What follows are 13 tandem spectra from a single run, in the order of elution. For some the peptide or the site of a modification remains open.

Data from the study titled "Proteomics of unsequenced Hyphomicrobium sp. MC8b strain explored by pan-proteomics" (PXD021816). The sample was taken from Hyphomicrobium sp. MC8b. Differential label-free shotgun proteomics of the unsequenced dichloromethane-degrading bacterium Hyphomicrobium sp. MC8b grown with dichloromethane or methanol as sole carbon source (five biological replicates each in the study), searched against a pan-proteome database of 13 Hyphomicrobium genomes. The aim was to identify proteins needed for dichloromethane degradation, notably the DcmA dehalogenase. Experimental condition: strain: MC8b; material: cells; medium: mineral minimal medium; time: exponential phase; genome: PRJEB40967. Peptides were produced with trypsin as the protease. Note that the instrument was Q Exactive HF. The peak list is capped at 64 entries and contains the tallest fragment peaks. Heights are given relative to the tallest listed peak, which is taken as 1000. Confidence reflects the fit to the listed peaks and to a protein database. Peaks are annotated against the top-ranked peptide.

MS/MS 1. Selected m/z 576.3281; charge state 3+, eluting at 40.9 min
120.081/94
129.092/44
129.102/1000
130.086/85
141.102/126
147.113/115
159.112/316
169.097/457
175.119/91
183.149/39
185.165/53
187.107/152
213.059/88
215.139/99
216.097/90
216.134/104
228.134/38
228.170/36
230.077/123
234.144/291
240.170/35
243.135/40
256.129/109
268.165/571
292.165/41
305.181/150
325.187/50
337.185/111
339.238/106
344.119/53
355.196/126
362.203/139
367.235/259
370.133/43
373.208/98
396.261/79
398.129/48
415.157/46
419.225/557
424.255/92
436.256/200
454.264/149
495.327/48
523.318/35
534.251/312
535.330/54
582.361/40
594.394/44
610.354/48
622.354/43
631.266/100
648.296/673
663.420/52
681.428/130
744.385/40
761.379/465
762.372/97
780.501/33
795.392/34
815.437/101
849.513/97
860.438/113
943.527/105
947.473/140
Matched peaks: nothing assigned
Proposed peptide: no confident match

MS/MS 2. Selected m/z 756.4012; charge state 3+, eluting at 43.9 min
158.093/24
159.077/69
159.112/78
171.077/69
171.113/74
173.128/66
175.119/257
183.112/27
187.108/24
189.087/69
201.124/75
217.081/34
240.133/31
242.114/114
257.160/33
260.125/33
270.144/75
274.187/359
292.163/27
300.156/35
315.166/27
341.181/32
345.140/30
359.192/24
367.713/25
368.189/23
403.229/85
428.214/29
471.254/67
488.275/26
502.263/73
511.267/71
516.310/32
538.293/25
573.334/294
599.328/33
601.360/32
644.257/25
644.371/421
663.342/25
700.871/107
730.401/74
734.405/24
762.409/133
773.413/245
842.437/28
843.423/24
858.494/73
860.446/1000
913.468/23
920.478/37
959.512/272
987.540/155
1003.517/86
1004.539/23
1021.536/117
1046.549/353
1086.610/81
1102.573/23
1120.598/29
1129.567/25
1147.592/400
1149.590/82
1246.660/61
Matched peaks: nothing assigned
Proposed peptide: none found

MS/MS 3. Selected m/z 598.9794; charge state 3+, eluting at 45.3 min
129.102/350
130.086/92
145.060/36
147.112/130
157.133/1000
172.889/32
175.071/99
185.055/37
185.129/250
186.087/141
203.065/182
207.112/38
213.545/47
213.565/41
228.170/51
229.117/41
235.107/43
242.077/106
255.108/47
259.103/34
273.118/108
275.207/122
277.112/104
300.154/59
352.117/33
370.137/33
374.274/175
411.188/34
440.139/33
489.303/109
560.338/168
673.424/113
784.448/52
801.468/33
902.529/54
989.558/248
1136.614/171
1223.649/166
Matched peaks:
157.133,a2
129.102,y1-H2O
185.129,b2
203.065,internal DS
374.274,y3
560.338,y5
186.087,internal GQ
147.112,y1
275.207,y2
673.424,y6
489.303,y4
273.118,internal SGQ
175.071,internal DS-CO
130.086,y1-NH3
300.154,b3
784.448,y7-NH3
228.170,internal VK
255.108,internal SGQ-H2O
229.117,internal LD
185.055,internal DS-H2O
145.060,internal SG
801.468,y7
Proposed peptide: ALDSGQN(+0.98)FASQLADVKK as its M+2 isotope
Confidence in the match: 40%
Not ruled out: ALDSGQNFASQLADVKK as its M+3 isotope (confidence 35%); ALDSGQ(+0.98)NFASQLADVKK as its M+2 isotope (confidence 10%)
The 1 Da shift has two readings: isotope or deamidation.

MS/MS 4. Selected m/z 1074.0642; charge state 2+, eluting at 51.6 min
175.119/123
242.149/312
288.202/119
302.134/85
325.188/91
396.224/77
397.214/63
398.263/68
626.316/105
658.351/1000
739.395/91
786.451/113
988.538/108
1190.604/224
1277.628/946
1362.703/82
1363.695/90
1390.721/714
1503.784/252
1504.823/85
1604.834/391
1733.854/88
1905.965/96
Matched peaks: nothing assigned
Proposed peptide: unassigned

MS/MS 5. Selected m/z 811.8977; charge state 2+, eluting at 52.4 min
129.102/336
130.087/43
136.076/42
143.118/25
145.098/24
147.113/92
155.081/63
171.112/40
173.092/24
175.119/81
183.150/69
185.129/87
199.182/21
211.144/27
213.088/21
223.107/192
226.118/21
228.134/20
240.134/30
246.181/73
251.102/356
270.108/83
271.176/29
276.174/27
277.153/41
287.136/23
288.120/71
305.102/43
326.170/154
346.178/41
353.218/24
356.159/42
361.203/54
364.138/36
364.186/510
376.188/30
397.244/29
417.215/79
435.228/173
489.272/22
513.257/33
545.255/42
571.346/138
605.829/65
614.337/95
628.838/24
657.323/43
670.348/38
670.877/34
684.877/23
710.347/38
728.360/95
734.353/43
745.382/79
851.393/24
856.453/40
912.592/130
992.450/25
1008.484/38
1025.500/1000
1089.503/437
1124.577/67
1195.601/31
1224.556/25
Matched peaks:
1025.500,y10-CH4SO
364.186,b3
1089.503,y10
251.102,b2
223.107,a2
435.228,b4
175.119,y1
417.215,b4-H2O
1124.577,y11-CH4SO
734.353,y6
136.076,imm. Y
356.159,internal PGSN
545.255,y10²⁺
346.178,b3-H2O
513.257,y10-CH4SO²⁺
992.450,y9
Proposed peptide: SYLAVPGSNPSM(+15.99)IDR
Confidence in the match: 70%
Not ruled out: something else (confidence 30%)

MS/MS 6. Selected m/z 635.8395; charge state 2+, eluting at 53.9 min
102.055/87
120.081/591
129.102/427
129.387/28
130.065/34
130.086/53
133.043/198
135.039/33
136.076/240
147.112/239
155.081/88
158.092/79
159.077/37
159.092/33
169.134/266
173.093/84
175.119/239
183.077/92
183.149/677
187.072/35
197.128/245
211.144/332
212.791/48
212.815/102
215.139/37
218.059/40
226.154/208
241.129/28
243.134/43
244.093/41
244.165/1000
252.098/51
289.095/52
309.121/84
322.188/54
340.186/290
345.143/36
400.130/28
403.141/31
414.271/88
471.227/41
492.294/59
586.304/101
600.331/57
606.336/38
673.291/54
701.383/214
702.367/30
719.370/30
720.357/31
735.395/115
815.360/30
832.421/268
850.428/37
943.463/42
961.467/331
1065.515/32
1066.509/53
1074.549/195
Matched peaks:
244.165,y2
129.102,y1-H2O
961.467,y9
340.186,internal PLE
832.421,y8
169.134,a2
197.128,b2
147.112,y1
701.383,y7
226.154,y2-H2O
1074.549,y10
586.304,y11²⁺
414.271,y4
102.055,imm. E
600.331,y6
130.086,y1-NH3
943.463,y9-H2O
471.227,internal PLEM
244.093,internal GT(+27.99)G
Proposed peptide: VPLEMTGT(+27.99)GLPK
Confidence in the match: 85%
Not ruled out: something else (confidence 15%)
Bond coverage: 9 of 11

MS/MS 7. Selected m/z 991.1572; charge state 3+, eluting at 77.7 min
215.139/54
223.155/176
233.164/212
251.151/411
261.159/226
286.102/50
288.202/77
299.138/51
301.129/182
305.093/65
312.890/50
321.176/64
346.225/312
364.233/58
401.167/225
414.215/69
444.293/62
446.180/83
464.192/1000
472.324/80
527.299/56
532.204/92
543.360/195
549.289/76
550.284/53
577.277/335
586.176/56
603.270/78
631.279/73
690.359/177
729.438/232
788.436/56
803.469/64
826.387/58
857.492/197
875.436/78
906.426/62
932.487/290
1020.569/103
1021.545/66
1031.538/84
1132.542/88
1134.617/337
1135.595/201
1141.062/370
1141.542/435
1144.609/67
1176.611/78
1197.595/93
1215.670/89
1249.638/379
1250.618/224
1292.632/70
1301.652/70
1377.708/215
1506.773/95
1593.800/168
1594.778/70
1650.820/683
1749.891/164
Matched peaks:
464.192,b3
1650.820,y14
251.151,internal HL
1249.638,y10
1141.062,y20²⁺
1134.617,y9
577.277,b4
729.438,y6
401.167,internal PSSE
1377.708,y11
857.492,y7
543.360,y5
301.129,internal YH
690.359,b5
223.155,internal HL-CO
1593.800,y13
1749.891,y15
1020.569,y8
1506.773,y12
1197.595,y21²⁺
532.204,internal PSSEM
1132.542,y20-NH3²⁺
446.180,b3-H2O
472.324,y4
875.436,y15²⁺
288.202,y2
631.279,internal PSSEMV
414.215,internal YHL
364.233,internal HLL
527.299,internal YHLL
299.138,a2
Proposed peptide: YYHLLPSSEMVGSEKDNYQWAALLR as its M+1 isotope
Confidence in the match: 99%
Not ruled out: none
Bond coverage: 16 of 24

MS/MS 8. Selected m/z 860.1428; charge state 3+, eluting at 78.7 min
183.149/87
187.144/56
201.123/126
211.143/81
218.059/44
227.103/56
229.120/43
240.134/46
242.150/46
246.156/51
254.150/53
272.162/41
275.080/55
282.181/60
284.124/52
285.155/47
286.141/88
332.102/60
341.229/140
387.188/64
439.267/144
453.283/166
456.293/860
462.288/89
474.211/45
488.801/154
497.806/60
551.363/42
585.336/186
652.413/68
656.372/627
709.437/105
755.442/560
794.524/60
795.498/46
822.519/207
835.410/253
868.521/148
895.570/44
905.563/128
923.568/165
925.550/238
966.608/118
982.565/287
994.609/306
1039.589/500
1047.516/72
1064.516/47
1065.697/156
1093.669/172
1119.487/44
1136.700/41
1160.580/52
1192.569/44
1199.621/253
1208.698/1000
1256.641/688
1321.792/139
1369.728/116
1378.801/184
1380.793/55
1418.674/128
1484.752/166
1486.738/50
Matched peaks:
1208.698,b12
456.293,y4
1256.641,y13
656.372,y6
755.442,y7
1039.589,y11
982.565,y10
1199.621,y12
925.550,y9
585.336,y5
1378.801,b14
1093.669,b11
1484.752,y15
868.521,y8
439.267,y4-NH3
341.229,b3
1321.792,b13
201.123,internal LS
1369.728,y14
286.141,internal DIG
183.149,internal PL-CO
211.143,internal PL
332.102,internal GC(+57.02)GG
282.181,internal PLA
227.103,internal EP
275.080,internal GC(+57.02)G
254.150,internal GLT-H2O
246.156,y2
285.155,internal GGGL
218.059,internal GC(+57.02)
229.120,internal ID
551.363,b5
272.162,internal GLT
Proposed peptide: ALRPLSGLTAIDIGC(+57.02)GGGLVAEPLAR as its M+1 isotope
Confidence in the match: 99%
Not ruled out: none
Bond coverage: 15 of 25

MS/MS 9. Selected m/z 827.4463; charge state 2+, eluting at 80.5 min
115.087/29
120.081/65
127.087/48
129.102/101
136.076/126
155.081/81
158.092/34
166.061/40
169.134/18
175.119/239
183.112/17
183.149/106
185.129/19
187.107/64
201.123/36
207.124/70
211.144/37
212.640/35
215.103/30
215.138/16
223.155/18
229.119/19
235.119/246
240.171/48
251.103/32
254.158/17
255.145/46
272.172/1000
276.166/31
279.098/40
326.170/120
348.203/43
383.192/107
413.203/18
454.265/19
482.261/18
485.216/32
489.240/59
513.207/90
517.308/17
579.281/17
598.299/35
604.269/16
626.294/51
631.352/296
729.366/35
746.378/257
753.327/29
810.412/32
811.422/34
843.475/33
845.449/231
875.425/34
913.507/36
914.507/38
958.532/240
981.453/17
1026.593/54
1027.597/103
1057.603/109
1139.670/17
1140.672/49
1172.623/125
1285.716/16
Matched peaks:
272.172,y2
175.119,y1
136.076,imm. Y
1027.597,y10 13C
513.207,b4
1026.593,y10
626.294,b5
1140.672,y11 13C
255.145,y2-NH3
348.203,internal PHI
279.098,b2
914.507,y9 13C
913.507,y9
598.299,a5
811.422,b7 13C
158.092,y1-NH3
251.103,a2
810.412,b7
485.216,a4
1139.670,y11
Proposed peptide: DYPHILALAGLTDPR as its M+2 isotope
Confidence in the match: 99%
Not ruled out: none
Bond coverage: 7 of 14

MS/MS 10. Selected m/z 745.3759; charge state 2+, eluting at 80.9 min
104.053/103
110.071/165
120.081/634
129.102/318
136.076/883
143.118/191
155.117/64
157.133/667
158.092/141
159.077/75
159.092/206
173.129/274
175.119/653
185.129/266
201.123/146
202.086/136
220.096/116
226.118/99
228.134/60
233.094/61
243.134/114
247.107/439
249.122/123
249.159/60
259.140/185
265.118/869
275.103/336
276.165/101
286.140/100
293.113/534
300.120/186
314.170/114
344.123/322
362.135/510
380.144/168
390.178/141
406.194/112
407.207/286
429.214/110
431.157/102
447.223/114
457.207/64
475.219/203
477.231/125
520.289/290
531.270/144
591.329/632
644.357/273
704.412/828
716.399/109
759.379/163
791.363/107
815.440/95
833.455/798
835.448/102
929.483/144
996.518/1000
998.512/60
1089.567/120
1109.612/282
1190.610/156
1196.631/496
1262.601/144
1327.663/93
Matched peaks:
996.518,y8
136.076,imm. Y
265.118,a2
704.412,y6
833.455,y7
157.133,internal IA-CO
175.119,y1
591.329,y5
293.113,b2
362.135,b3-H2O
1196.631,y10
275.103,b2-H2O
520.289,y4
407.207,y3
1109.612,y9
173.129,internal SL-CO
185.129,internal IA
475.219,b4-H2O
259.140,y2-NH3
380.144,b3
201.123,internal SL
158.092,y1-NH3
390.178,y3-NH3
477.231,internal YEIA
314.170,internal EIA
243.134,internal EI
406.194,internal LYE
104.053,imm. M
276.165,y2
815.440,y7-H2O
233.094,internal MT
Proposed peptide: EYSLYEIAIMTR as its M+1 isotope
Confidence in the match: 99%
Not ruled out: none
Bond coverage: 10 of 11

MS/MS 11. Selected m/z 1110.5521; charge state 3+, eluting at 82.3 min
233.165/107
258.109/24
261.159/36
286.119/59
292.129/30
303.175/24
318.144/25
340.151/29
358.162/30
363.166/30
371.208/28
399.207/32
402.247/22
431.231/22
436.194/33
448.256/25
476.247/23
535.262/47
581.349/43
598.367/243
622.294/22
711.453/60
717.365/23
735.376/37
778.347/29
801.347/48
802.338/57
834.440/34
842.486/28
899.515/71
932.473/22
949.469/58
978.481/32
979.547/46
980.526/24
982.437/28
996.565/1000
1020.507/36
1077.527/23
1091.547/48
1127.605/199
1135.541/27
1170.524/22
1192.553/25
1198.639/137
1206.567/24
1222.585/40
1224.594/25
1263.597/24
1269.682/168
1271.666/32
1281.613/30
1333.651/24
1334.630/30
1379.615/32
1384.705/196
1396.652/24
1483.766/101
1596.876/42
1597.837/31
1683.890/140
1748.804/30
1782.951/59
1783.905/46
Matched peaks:
996.565,y9
598.367,y5
1127.605,y10
1384.705,y13
1269.682,y12
1683.890,y16
1198.639,y11
233.165,a2
1483.766,y14
899.515,y8
711.453,y6
1782.951,y17
286.119,internal MPG
979.547,y9-NH3
581.349,y5-NH3
1596.876,y15
261.159,b2
399.207,internal PGML
363.166,internal TGFG
292.129,internal FSG
842.486,y7
1206.567,b13
258.109,internal DAA
402.247,y3
Proposed peptide: LFSGSSTGFGAPPN(+0.98)SHVSLVDAAMPGMLPVINR as its M+2 isotope
Confidence in the match: 70%
Not ruled out: LFSGSSTGFGAPPNSHVSLVDAAMPGMLPVINR as its M+3 isotope (confidence 15%)
The 1 Da shift has two readings: isotope or deamidation.

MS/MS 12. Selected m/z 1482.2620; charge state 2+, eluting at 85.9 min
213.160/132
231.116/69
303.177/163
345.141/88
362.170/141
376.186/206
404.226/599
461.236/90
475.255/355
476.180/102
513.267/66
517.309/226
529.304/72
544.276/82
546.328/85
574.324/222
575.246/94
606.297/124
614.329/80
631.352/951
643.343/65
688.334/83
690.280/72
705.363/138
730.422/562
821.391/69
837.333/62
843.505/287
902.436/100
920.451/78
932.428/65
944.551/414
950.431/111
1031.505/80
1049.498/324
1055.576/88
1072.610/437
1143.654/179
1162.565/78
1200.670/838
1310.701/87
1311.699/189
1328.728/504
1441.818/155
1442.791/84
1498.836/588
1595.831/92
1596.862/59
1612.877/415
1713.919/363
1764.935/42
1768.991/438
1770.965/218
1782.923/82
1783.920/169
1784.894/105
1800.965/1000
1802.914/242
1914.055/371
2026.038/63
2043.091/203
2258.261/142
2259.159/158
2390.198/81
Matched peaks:
1800.965,y17
631.352,y5
1200.670,y11
404.226,y3
1498.836,y14
730.422,y6
1328.728,y12
1072.610,y9
1612.877,y15
944.551,y8
1914.055,y18
475.255,b4
1049.498,b9
843.505,y7
517.309,y4
574.324,b5
376.186,internal LFD
2043.091,y19
1311.699,y12-NH3
1143.654,y10
1783.920,y17-NH3
303.177,y2
1441.818,y13
362.170,internal FDV
705.363,b6
213.160,b2
476.180,internal MSQE
902.436,b8-H2O
345.141,internal SQE
1055.576,y9-NH3
546.328,a5
614.329,y5-NH3
920.451,b8
231.116,internal VM
Proposed peptide: VLFDVMSQEITSNGLQGAQTLVNITQR as its M+1 isotope
Confidence in the match: 85%
Not ruled out: something else (confidence 15%)
Bond coverage: 21 of 26

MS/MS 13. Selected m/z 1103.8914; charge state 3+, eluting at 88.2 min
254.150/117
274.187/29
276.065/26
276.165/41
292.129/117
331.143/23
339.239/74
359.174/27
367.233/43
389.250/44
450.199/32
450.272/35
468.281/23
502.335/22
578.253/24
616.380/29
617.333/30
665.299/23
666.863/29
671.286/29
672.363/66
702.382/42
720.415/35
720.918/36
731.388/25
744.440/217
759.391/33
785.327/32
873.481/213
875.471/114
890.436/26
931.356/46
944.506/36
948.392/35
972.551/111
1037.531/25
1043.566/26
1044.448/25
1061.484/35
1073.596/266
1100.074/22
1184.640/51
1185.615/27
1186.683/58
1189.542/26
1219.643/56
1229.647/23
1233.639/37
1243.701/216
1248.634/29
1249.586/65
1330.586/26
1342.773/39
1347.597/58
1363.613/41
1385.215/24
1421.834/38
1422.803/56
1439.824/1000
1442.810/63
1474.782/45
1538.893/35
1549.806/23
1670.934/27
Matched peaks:
1439.824,y14
1073.596,y10
744.440,y7
1243.701,y12
873.481,y8
254.150,internal PVG
292.129,internal YQ
972.551,y9
1347.597,b13
1186.683,y11
1422.803,y14-NH3
931.356,b9-NH3
389.250,y3
367.233,internal PVGI
276.165,y2
1342.773,y13
720.918,y14²⁺ 13C
720.415,y14²⁺
1538.893,y15
948.392,b9
1061.484,b10
785.327,b8
450.199,internal QSAY
616.380,y5
671.286,b7
359.174,internal QMV
1330.586,b13-NH3
1189.542,b11
276.065,internal C(+57.02)D
1044.448,b10-NH3
468.281,internal PVGIT
331.143,b3
502.335,y4
Proposed peptide: GIC(+57.02)DGPANYLQSAYQMVPVGITVEGANILTR as its M+2 isotope
Confidence in the match: 98%
Not ruled out: none
Bond coverage: 20 of 30